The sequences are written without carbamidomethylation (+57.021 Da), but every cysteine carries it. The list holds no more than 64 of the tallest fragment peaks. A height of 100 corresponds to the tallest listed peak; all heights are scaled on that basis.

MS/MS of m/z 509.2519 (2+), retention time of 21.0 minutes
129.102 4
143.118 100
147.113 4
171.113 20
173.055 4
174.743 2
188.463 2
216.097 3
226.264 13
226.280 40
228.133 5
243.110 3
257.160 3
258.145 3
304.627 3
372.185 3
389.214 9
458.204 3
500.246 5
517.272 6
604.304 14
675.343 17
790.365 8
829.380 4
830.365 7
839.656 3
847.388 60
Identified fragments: y1-H2O 129.102, a2 143.118, y1 147.113, b2 171.113, GD internal 173.055, SQ internal 216.097, b3 228.133, QN internal 243.110, y2-H2O 257.160, y2-NH3 258.145, y3-NH3 372.185, y3 389.214, parent-H2O 2+ 500.246, y4 517.272, y5 604.304, y6 675.343, y7 790.365, y8-H2O 829.380, y8-NH3 830.365, y8 847.388
Call: GIGDASQNQK [0.99]
Formula: C40H68N14O17
Calculated mass: 1016.4887 Da
Share of listed intensity explained: 81%
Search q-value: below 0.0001
Source protein: Large ribosomal subunit protein uL5c (rpl5, Q8HTL1)
Protein positions: 40-49
Organism: Chlamydomonas reinhardtii
Precursor neutral mass: 1016.489 Da

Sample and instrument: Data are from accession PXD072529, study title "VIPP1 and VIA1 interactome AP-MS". The study covers Synechocystis sp. PCC 6803 and Chlamydomonas reinhardtii. Digestion of the proteins employed trypsin. The peptide ions were fragmented by HCD.